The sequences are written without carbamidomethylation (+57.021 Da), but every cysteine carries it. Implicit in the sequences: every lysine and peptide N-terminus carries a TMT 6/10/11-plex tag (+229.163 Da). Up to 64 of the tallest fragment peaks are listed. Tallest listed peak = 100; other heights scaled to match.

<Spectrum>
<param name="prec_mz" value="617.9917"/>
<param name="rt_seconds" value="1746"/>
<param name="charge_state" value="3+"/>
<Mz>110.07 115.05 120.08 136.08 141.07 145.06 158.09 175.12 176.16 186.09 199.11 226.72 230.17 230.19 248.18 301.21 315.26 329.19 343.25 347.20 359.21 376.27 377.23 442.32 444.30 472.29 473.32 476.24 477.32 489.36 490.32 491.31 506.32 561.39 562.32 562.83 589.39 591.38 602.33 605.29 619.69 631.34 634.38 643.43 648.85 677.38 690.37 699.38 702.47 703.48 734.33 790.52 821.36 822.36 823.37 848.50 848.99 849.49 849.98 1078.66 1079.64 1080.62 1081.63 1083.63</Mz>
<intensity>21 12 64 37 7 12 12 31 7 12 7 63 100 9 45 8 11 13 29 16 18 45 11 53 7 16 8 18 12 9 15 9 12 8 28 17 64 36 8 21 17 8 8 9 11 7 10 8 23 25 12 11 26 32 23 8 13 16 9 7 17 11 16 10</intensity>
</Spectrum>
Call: IVFLSGGQSEEEATR (prob. 0.99)
Modified residues: only the fixed ones | Calculated monoisotopic mass: 1850.9577 Da | Matched intensity: 39% | Bonds covered: 10 of 14 | Order not shown by the fragments: S5-Q8, A13-T14
Marked peaks: 120.08 = immonium F, 158.09 = y1-NH3, 175.12 = y1, 230.17 = tag ion, 315.26 = a1, 329.19 = y3-H2O, 343.25 = b1, 347.20 = y3, 442.32 = b2, 476.24 = y4, 561.39 = a3, 589.39 = b3, 605.29 = y5, 702.47 = b4, 734.33 = y6, 821.36 = y7

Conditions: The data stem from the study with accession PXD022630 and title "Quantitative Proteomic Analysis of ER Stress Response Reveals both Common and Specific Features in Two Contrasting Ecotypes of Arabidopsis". The sample material stems from Arabidopsis thaliana. Recorded for this sample: material: whole seedlings. For digestion, trypsin was used. Instrument = Q Exactive; fragmentation = HCD.